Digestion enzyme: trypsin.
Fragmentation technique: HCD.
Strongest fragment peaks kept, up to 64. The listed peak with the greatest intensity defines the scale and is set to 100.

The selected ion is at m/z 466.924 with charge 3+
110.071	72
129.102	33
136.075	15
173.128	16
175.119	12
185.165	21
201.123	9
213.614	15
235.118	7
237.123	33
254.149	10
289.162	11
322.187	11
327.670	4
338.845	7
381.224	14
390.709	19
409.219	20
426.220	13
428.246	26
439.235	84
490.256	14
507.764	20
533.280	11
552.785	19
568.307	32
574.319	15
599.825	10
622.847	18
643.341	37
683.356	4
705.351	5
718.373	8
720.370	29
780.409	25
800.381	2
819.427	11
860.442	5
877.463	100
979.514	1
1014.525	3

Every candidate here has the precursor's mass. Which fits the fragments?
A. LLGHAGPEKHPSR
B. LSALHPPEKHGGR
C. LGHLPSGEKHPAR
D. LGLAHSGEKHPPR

B. How many b and y ions does each candidate match? 2 for A, 14 for B, 2 for C and 2 for D.

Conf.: 99%
Marked peaks: y1 = 175.119; y3 = 289.162; y4 = 426.220; y4++ = 213.614; y6 = 683.356; y7 = 780.409; y7++ = 390.709; y8 = 877.463; y8++ = 439.235; y9 = 1014.525; y9++ = 507.764; y11++ = 599.825; y12++ = 643.341; b2 = 201.123; y8-NH3 = 860.442; b3-H2O = 254.149; a2 = 173.128; internal-HP = 235.118; internal-ALH = 322.187; internal-SALH = 409.219; H immonium = 110.071